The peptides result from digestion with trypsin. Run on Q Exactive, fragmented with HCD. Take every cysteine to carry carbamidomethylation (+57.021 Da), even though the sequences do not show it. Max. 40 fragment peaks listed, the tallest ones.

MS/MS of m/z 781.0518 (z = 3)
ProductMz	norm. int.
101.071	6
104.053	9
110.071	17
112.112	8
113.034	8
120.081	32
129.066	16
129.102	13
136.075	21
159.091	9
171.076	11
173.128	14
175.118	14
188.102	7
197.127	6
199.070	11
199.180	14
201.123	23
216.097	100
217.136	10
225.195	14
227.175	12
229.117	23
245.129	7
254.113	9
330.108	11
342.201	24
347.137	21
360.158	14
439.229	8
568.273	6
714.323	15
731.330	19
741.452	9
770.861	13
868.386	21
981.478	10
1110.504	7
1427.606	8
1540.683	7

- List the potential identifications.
  TNMLDLILSTEELHYETYR [99%]

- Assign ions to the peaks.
  104.053 imm M
110.071 imm H
136.075 imm Y
173.128 LS-CO internal
175.118 y1
188.102 a2
199.070 b2-NH3
199.180 LI-CO internal
201.123 LS internal
216.097 b2
217.136 ML-CO internal
227.175 LI internal
229.117 LD internal
245.129 ML internal
330.108 b3-NH3
342.201 LDL internal
347.137 b3
360.158 MLD internal
439.229 y3
568.273 y4
714.323 y11^2
731.330 y5
770.861 y12^2
868.386 y6
981.478 y7
1110.504 y8

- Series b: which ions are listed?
  b2 and b3.

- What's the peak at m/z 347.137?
  Ion: b3. m/z: 347.137. Corresponds to the first 3 residues (TNM), charge 1+.

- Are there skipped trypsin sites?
  No missed cleavages.